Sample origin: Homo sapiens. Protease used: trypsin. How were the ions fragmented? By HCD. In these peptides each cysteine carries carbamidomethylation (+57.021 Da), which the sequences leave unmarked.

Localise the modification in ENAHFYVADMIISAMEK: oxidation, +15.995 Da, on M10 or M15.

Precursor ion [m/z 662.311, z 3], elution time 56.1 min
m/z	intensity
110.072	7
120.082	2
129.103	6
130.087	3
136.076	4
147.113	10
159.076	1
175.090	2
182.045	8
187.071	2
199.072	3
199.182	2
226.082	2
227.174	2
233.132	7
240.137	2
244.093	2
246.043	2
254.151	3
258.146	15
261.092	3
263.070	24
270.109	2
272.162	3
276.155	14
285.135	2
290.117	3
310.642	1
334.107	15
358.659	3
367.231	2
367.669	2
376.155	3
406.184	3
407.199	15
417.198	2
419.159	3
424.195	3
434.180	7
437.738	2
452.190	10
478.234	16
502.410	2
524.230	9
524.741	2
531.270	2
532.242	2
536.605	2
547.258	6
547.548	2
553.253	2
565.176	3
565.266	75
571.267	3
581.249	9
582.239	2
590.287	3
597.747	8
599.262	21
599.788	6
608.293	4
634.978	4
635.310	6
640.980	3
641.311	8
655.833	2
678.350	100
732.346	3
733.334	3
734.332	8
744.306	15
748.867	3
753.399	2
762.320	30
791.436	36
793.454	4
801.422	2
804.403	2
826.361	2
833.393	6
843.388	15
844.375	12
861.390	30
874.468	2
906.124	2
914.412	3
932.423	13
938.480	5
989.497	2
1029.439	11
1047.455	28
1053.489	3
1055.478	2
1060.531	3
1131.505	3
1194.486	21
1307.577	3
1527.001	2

Ion(s) y_5 at 565.266, y_6 at 678.350 and y_7 at 791.436: match for M10, no match for M15. The site is M10: ENAHFYVADM[Oxidation]IISAMEK.

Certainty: 0.99
Annotated peaks:
147.113: y_1
276.155: y_2
407.199: y_3
478.234: y_4
565.266: y_5
678.350: y_6
791.436: y_7
938.480: y_8
1053.489: y_9
244.093: b_2
452.190: b_4
599.262: b_5
762.320: b_6
861.390: b_7
932.423: b_8
1047.455: b_9
524.230: b_9²⁺
1194.486: b_10
597.747: b_10²⁺
1307.577: b_11
129.103: y_1-H2O
130.087: y_1-NH3
258.146: y_2-H2O
547.258: y_5-H2O
874.468: y_8-CH4SO
989.497: y_9-CH4SO
1060.531: y_10-CH4SO
226.082: b_2-H2O
434.180: b_4-H2O
581.249: b_5-H2O
582.239: b_5-NH3
744.306: b_6-H2O
843.388: b_7-H2O
914.412: b_8-H2O
1029.439: b_9-H2O
424.195: a_4
571.267: a_5
734.332: a_6
833.393: a_7
640.980: precursor-CH4SO³⁺
159.076: int. SA
187.071: int. AD
199.182: int. II-CO
227.174: int. II
254.151: int. ISA-H2O
261.092: int. ME
263.070: int. DM[Oxidation]
272.162: int. ISA
285.135: int. HF
290.117: int. SAM
334.107: int. ADM[Oxidation]
376.155: int. DM[Oxidation]I
419.159: int. SAME
110.072: immonium H
120.082: immonium F
136.076: immonium Y